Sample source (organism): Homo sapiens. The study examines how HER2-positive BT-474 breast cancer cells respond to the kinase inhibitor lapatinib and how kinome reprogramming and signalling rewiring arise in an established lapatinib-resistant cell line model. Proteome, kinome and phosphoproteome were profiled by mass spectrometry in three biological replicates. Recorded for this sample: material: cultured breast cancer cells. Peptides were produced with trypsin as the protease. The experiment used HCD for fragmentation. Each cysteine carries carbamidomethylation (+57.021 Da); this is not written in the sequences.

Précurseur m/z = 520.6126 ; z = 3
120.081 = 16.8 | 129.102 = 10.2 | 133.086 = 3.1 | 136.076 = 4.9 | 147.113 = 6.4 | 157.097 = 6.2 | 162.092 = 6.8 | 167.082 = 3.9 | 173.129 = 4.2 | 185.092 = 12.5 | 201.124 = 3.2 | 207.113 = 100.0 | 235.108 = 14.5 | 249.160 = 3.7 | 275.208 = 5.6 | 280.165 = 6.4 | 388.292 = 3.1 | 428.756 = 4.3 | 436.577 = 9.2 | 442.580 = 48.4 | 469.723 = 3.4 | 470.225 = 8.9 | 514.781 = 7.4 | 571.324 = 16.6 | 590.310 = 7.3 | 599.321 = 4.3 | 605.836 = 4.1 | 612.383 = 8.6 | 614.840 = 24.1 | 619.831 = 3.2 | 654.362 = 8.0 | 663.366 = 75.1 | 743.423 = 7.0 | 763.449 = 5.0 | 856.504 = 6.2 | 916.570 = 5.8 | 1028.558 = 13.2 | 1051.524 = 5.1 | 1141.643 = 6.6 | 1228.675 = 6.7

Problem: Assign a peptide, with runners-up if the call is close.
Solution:
* SFPSLGDLMSHLKK, 99%

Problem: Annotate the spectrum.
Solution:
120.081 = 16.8 F immonium | 129.102 = 10.2 y1-H2O | 133.086 = 3.1 ? | 136.076 = 4.9 ? | 147.113 = 6.4 y1 | 157.097 = 6.2 PS-CO internal | 162.092 = 6.8 ? | 167.082 = 3.9 PS-H2O internal | 173.129 = 4.2 SL-CO internal | 185.092 = 12.5 PS internal | 201.124 = 3.2 SL internal | 207.113 = 100.0 a2 | 235.108 = 14.5 b2 | 249.160 = 3.7 ? | 275.208 = 5.6 y2 | 280.165 = 6.4 ? | 388.292 = 3.1 y3 | 428.756 = 4.3 y7^2 | 436.577 = 9.2 ? | 442.580 = 48.4 y12^3 | 469.723 = 3.4 ? | 470.225 = 8.9 PSLGD internal | 514.781 = 7.4 y9^2 | 571.324 = 16.6 y10^2 | 590.310 = 7.3 ? | 599.321 = 4.3 ? | 605.836 = 4.1 y11-H2O^2 | 612.383 = 8.6 y5 | 614.840 = 24.1 y11^2 | 619.831 = 3.2 ? | 654.362 = 8.0 y12-H2O^2 | 663.366 = 75.1 y12^2 | 743.423 = 7.0 y6 | 763.449 = 5.0 ? | 856.504 = 6.2 y7 | 916.570 = 5.8 ? | 1028.558 = 13.2 y9 | 1051.524 = 5.1 ? | 1141.643 = 6.6 y10 | 1228.675 = 6.7 y11